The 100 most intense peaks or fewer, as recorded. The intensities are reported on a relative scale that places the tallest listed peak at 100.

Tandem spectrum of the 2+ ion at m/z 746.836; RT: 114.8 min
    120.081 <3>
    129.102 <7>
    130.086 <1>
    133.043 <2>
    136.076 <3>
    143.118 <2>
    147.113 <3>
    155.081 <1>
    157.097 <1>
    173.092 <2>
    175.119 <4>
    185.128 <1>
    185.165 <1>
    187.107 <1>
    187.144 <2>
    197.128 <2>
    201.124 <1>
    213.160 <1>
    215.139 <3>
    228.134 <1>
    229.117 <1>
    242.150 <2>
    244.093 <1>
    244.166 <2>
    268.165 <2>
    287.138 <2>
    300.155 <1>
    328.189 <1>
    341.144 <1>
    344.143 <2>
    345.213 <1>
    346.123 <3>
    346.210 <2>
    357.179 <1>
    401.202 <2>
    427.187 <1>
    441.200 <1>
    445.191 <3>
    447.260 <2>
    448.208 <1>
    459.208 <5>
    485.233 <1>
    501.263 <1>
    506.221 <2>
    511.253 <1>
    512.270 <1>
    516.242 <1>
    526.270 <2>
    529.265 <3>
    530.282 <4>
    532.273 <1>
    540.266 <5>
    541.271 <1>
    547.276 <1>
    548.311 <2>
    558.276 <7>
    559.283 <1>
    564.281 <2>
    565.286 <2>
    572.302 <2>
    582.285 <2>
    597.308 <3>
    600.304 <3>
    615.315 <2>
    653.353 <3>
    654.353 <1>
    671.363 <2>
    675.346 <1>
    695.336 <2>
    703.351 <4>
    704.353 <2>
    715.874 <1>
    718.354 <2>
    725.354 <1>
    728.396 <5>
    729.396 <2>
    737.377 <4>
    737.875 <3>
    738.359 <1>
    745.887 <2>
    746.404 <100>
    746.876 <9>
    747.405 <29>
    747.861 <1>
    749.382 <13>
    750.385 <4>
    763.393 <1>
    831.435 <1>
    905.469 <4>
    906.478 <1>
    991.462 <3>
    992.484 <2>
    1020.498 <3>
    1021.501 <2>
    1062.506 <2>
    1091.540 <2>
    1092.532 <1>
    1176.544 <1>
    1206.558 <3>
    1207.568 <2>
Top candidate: GVC[Carbamidomethyl]NAC[Carbamidomethyl]LWQEQK
Probability: 0.90
Mods: carbamidomethylation on C3 and carbamidomethylation on C6
Molecular formula: C62H97N19O20S2
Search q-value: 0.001
Precursor neutral mass: 1491.657 Da
Peptide ends: one end was not made by the enzyme
Residues whose order the peaks leave open: G1-V2, Q9-Q11
Annotation: 147.113 y1 +K, 532.273 y4 +QEQ, 718.354 y5 +W, 831.435 y6 +L, 991.462 y7 +C[Carbamidomethyl], 1062.506 y8 +A, 1176.544 y9 +N, 157.097 b2 +GV, 130.086 y1-NH3, 129.102 a2, 133.043 C(cam) immonium

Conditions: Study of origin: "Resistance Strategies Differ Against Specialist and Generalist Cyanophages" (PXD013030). Experimental condition: organism: Synechococcus; treatment: cyanophage infection. Enzyme: trypsin. The mass spectrometer used was Q Exactive, with HCD as the fragmentation method.